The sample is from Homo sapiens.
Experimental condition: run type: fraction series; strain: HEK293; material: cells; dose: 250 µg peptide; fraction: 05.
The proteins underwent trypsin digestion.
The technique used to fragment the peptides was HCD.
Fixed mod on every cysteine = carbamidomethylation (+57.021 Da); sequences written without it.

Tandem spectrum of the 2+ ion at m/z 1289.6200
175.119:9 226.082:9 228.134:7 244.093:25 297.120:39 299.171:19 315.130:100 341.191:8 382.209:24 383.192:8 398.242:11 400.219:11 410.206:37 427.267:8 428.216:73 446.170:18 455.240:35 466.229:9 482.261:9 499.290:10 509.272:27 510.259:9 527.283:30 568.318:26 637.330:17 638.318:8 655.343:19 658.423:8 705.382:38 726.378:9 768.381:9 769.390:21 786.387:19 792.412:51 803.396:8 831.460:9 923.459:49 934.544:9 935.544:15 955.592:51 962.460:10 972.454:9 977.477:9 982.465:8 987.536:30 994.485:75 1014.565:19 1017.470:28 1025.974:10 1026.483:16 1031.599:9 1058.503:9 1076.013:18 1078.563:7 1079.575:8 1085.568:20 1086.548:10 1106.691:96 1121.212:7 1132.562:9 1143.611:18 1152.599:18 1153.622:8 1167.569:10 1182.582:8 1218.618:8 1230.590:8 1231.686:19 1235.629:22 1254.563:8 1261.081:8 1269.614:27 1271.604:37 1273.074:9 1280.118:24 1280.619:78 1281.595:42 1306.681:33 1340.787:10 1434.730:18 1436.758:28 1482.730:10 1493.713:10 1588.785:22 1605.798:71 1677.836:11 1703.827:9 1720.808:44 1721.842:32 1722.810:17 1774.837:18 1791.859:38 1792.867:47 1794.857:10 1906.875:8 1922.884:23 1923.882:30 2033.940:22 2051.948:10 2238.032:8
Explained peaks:
341.191 y3+
455.240 y4+
568.318 y5+
705.382 y6+
792.412 y7+
923.459 y8+
994.485 y9+
1235.629 y11+
1306.681 y12+
1434.730 y13+
1605.798 y15+
803.396 y15++
1720.808 y16+
1791.859 y17+
1922.884 y18+
1025.974 y19++
1167.569 y22++
244.093 b2+
315.130 b3+
428.216 b4+
527.283 b5+
655.343 b6+
786.387 b7+
972.454 b9+
977.477 y9-NH3+
1218.618 y11-NH3+
1588.785 y15-NH3+
1774.837 y17-NH3+
2033.940 y19-NH3+
1017.470 y19-NH3++
226.082 b2-H2O+
297.120 b3-H2O+
410.206 b4-H2O+
509.272 b5-H2O+
510.259 b5-NH3+
637.330 b6-H2O+
638.318 b6-NH3+
768.381 b7-H2O+
1254.563 b12-NH3+
400.219 a4+
499.290 a5+
1280.118 parent-H2O++
1280.619 parent-NH3++
228.134 int VQ
299.171 int NAL
398.242 int NALV
446.170 int QMAD
769.390 b7-H2O+ iso1
1026.483 y19++ iso1
1792.867 y17+ iso1
1923.882 y18+ iso1
Potential peptides: {"ENALVQMADGNQAQLAMSHLNGHK with an M+1 precursor": 0.90}
Modifications: none | Chemical formula: C106H173N35O36S2 | Share of listed intensity explained: 64% | Protein match: Polypyrimidine tract-binding protein 1 (PTBP1, P26599) | Residues: 401-424 | Organism: Homo sapiens | Neutral mass: 2577.225 Da (M+1 peak)